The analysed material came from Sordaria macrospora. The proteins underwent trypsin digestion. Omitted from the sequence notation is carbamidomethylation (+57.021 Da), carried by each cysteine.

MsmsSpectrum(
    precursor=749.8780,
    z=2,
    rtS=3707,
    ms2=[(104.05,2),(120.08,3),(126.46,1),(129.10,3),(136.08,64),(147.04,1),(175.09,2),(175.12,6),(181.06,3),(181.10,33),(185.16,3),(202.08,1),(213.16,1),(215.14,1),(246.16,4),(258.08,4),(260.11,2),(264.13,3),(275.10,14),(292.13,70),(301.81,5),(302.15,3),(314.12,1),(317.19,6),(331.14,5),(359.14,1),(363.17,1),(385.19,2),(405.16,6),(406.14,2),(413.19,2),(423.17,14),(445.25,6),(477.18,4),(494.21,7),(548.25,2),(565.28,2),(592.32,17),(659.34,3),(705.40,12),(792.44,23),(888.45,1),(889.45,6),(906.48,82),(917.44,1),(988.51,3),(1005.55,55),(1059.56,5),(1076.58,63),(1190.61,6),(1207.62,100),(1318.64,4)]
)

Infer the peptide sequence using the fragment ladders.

At charge 2+, a precursor m/z of 749.8780 gives a neutral mass of 1497.741 Da.

The y series is read from the C-terminus and starts from water plus a proton (19.018):
y1 175.12: +156.10 = R
y2 246.16: +71.04 = A
y3 317.19: +71.03 = A
y4 445.25: +128.06 = Q
y5 592.32: +147.07 = F
y6 705.40: +113.08 = L/I
y7 792.44: +87.04 = S
y8 906.48: +114.04 = N
y9 1005.55: +99.07 = V
y10 1076.58: +71.03 = A
y11 1207.62: +131.04 = M
MH+ exceeds the last y ion by 291.13, corresponding to tentatively Q + Y, order unknown

The b-ion series, read from the N-terminus, with a start of 1.007 (one proton):
b2 292.13: +291.12 = tentatively Q + Y, order unknown
b3 423.17: +131.04 = M
b4 494.21: +71.04 = A

The steps fix [gap 291.12]MAVNSLFQAAR, where a mass stands for residues that they leave open. Each L may be isoleucine.

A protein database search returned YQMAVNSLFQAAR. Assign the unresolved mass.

YQ weighs 291.122, for the gap of 291.12.
The peptide's calculated mass is 1497.740 Da.

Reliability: secure, 99%
Fragment assignments:
imm. M	104.05
imm. F	120.08
imm. Y	136.08
y1	175.12
y2	246.16
QM internal	260.11
a2	264.13
b2-NH3	275.10
b2	292.13
MAV internal	302.15
y3	317.19
QMA internal	331.14
b3-H2O	405.16
b3-NH3	406.14
b3	423.17
y4	445.25
b4-NH3	477.18
b4	494.21
y5	592.32
y12-H2O++	659.34
y6	705.40
y7	792.44
y8-NH3	889.45
y8	906.48
y9	1005.55
y10-NH3	1059.56
y10	1076.58
y11	1207.62